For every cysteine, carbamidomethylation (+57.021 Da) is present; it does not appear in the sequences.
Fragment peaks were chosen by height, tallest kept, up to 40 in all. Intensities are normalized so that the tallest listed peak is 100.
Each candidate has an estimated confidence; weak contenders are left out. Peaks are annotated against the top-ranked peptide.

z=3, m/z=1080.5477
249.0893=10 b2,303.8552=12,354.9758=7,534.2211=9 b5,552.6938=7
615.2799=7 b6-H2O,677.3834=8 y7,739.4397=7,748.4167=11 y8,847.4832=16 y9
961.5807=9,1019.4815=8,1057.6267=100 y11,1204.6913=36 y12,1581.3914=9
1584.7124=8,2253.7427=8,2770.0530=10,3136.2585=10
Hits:
1. M(+15.99)TIGDVGQSAQGFLDSQGNLFPIVAGSTLTAK, tentative, 60%
Measured neutral mass: 3238.621 Da

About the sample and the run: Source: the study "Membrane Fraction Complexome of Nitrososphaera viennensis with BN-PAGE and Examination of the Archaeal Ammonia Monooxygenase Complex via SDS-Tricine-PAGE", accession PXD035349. This one is from Nitrososphaera viennensis EN76. Recorded for this sample: strain: EN76; material: membrane fraction; medium: freshwater medium with ammonium chloride and pyruvate; setting: continuous bioreactor culture; extract: n-dodecyl-beta-D-maltoside solubilised membrane proteins, gel bands. The digest was prepared with trypsin. The data come from Q Exactive HF. Fragment m/z values are singly charged equivalents where a charge could be assigned, and as recorded otherwise.